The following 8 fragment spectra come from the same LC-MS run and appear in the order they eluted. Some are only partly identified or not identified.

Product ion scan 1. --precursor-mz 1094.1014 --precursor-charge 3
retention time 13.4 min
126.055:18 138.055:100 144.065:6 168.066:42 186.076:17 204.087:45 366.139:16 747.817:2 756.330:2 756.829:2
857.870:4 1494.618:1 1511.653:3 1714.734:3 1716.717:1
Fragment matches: none
Sequence: no reliable match
Precursor neutral mass: 3279.282 Da

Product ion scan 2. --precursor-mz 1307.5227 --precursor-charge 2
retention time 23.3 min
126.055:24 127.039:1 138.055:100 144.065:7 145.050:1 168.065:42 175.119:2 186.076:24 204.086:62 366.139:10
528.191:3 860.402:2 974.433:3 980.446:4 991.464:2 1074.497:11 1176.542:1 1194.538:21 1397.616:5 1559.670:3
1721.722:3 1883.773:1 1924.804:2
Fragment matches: none
Sequence: not identified
Precursor neutral mass: 2613.031 Da

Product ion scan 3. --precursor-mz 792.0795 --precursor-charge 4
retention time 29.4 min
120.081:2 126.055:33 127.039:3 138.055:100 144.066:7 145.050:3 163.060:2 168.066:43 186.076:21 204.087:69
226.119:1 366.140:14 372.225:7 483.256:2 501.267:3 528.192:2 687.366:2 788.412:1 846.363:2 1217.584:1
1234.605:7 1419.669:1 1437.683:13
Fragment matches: 372.225: y3, 501.267: y4, 687.366: y6, 788.412: y7, 483.256: y4-H2O, 846.363: b8-NH3, 138.055: oxonium HexNAc fragment, 144.066: oxonium HexNAc fragment, 168.066: oxonium HexNAc-2H2O, 186.076: oxonium HexNAc-H2O, 204.087: oxonium HexNAc, 366.140: oxonium HexHexNAc, 528.192: oxonium Hex2HexNAc, 1234.605: Y0, 1437.683: Y1, 226.119: internal PQ, 120.081: imm F
Sequence: FANNTSVEPQK carrying about 1931 Da of N-glycan of unsettled composition
P(correct): 90%
Alternative assignments: nothing close
Precursor neutral mass: 3164.289 Da

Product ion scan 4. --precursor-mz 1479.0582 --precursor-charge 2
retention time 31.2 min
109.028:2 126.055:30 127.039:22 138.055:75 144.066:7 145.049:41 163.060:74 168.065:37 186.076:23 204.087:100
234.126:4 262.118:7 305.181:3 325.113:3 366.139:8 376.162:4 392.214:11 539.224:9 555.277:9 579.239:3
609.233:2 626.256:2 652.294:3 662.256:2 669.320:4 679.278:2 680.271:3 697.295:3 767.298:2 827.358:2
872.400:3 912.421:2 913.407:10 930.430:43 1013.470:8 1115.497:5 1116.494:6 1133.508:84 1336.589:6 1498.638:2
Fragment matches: 305.181: y3, 392.214: y4, 555.277: y5, 669.320: y6, 262.118: b2, 376.162: b3, 539.224: b4, 626.256: b5, 697.295: b6, 652.294: y6-NH3, 609.233: b5-NH3, 679.278: b6-H2O, 680.271: b6-NH3, 767.298: b7-NH3, 234.126: a2, 138.055: oxonium HexNAc fragment, 144.066: oxonium HexNAc fragment, 168.065: oxonium HexNAc-2H2O, 186.076: oxonium HexNAc-H2O, 204.087: oxonium HexNAc, 366.139: oxonium HexHexNAc, 930.430: Y0, 1133.508: Y1, 1336.589: Y2, 1498.638: Y3
Sequence: NFN[Glycan:HexNAc2Hex10]YSASK
P(correct): 90%
Alternative assignments: nothing close
Modifications: an N-glycan of composition HexNAc2Hex10 on N3; Precursor neutral mass: 2956.102 Da

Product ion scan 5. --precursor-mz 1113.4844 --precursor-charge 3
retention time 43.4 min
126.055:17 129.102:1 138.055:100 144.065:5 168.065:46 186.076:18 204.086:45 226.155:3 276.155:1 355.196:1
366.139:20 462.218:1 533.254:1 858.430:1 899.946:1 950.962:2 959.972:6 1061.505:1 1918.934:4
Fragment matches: 276.155: y2, 462.218: y4, 533.254: y5, 129.102: y1-H2O, 138.055: oxonium HexNAc fragment, 144.065: oxonium HexNAc fragment, 168.065: oxonium HexNAc-2H2O, 186.076: oxonium HexNAc-H2O, 204.086: oxonium HexNAc, 366.139: oxonium HexHexNAc, 858.430: Y0 2+, 959.972: Y1 2+, 1061.505: Y2 2+, 1918.934: Y1
Sequence: EAN[Glycan:HexNAc4Hex5]QTQLREIAGEEK
P(correct): 90%
Alternative assignments: nothing close
Modifications: an N-glycan of composition HexNAc4Hex5 on N3; Precursor neutral mass: 3337.431 Da

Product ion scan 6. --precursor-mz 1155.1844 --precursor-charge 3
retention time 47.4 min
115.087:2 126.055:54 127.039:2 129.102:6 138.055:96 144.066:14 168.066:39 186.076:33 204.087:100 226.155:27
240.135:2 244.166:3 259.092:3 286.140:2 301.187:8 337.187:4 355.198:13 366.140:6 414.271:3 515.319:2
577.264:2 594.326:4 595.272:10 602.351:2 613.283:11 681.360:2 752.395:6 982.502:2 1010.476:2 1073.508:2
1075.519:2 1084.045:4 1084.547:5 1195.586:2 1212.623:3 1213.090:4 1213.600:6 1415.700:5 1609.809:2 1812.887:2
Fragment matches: none
Sequence: unidentified
Precursor neutral mass: 3462.531 Da

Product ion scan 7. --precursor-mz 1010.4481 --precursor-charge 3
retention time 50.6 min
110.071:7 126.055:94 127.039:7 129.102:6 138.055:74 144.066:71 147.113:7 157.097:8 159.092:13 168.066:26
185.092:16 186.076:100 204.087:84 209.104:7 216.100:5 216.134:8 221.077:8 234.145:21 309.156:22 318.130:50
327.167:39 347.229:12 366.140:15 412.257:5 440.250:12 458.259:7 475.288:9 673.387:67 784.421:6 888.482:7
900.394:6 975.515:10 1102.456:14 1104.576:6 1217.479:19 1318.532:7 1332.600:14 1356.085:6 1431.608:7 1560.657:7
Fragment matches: 147.113: y1, 234.145: y2, 347.229: y3, 475.288: y4, 673.387: y6, 888.482: y8, 975.515: y9, 900.394: b7, 1102.456: b9, 1217.479: b10, 1318.532: b11, 1431.608: b12, 1560.657: b13, 129.102: y1-H2O, 216.134: y2-H2O, 458.259: y4-NH3, 784.421: y7-NH3, 138.055: oxonium HexNAc fragment, 144.066: oxonium HexNAc fragment, 168.066: oxonium HexNAc-2H2O, 186.076: oxonium HexNAc-H2O, 204.087: oxonium HexNAc, 366.140: oxonium HexHexNAc, 1332.600: Y0 2+, 216.100: internal QS, 309.156: internal QPT-H2O, 327.167: internal QPT, 440.250: internal PTQI, 159.092: imm W
Sequence: WEGNREQSDDTLEESSQPTQISK and O-linked sugar of composition HexNAc1Hex1 (+365.132 Da), position not fixed by the fragments
P(correct): 90%
Alternative assignments: nothing close
Precursor neutral mass: 3028.322 Da

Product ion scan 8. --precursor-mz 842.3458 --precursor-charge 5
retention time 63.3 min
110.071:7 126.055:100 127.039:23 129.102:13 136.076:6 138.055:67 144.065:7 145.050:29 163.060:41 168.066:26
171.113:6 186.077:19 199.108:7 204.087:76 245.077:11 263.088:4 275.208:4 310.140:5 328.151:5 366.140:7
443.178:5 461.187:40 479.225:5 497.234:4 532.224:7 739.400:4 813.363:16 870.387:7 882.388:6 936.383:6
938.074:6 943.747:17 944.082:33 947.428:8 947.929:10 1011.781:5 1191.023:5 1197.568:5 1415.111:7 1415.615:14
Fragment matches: none
Sequence: unidentified
Precursor neutral mass: 4206.693 Da

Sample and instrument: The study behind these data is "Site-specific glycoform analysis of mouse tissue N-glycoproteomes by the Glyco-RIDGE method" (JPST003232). Taxon: Mus musculus. Sample details: material: pancreas. Digest: trypsin. These spectra were measured on LTQ Orbitrap Velos.